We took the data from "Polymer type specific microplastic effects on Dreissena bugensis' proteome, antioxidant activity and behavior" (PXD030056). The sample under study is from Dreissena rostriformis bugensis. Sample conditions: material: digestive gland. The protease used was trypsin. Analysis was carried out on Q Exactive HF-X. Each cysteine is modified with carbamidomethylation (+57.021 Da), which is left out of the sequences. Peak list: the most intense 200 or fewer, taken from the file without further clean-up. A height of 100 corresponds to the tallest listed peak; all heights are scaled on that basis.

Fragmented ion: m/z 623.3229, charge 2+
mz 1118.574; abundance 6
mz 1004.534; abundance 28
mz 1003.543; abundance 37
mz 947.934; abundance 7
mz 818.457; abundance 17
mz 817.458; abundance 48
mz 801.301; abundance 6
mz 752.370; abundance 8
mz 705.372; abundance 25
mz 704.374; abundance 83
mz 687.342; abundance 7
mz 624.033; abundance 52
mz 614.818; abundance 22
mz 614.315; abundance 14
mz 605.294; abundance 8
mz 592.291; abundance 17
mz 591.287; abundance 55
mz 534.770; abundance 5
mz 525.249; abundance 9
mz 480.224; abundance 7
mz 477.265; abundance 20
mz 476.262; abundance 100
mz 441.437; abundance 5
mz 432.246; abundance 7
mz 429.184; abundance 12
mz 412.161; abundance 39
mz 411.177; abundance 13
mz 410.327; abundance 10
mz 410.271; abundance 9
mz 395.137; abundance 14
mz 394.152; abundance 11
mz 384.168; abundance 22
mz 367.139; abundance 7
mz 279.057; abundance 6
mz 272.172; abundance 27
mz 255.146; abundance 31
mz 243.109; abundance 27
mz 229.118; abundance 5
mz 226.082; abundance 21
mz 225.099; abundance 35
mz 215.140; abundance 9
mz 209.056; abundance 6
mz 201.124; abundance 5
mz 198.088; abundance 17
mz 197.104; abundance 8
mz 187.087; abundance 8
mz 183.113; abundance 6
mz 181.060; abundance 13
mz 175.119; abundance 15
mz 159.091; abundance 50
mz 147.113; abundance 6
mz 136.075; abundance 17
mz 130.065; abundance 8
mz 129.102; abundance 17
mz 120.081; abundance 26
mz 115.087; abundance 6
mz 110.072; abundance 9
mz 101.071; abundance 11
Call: QNWLLDGFPR, confident, 99%
PTMs: none; Formula: C58H84N16O15; Backbone bonds with an ion: 7 of 9; Measured neutral mass: 1244.631 Da; Residues whose order the peaks leave open: Q1-N2, G7-F8
Peak labels:
y4	476.262
y6	704.374
y5	591.287
W immonium	159.091
y7	817.458
b3-NH3	412.161
y8	1003.543
b2-H2O	225.099
y2-NH3	255.146
b2	243.109
y2	272.172
F immonium	120.081
y6 isotope	705.372
prec-NH3 2+	614.818
b2-NH3	226.082
y4 isotope	477.265
y7 isotope	818.457
y5 isotope	592.291
y1	175.119
prec-H2O 2+	614.315
b3-H2O	411.177
b3	429.184
a1	101.071
b4-NH3	525.249
b6-H2O	752.370
y6-NH3	687.342
internal-LD-CO	201.124
internal-LD	229.118